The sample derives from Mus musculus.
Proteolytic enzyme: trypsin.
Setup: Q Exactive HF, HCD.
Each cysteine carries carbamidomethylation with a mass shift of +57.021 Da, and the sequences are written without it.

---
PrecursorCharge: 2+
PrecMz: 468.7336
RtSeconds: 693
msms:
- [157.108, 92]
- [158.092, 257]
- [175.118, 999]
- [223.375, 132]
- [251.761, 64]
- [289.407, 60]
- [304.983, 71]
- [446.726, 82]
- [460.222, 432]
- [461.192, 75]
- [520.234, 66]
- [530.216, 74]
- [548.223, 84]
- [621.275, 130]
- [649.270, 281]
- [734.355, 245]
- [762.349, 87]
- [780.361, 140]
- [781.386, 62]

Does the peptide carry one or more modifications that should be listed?
No, none.

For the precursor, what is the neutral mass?
(m/z − 1.00728) × 2 = 935.453 Da.

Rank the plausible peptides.
RGSCSTIR [high]

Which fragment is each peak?
157.108,y1-H2O
158.092,y1-NH3
175.118,y1
460.222,precursor-NH3^2
461.192,b4
530.216,b5-H2O
548.223,b5
621.275,a6
649.270,b6
734.355,a7
762.349,b7
780.361,y7

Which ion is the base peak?
It is y1 at m/z 175.118: the last residue (R), charge 1+.

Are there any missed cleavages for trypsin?
1, located after R1.

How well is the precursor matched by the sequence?
The computed m/z is 468.7376; the error is therefore -8.6 ppm.

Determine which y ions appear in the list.
y1 and y7.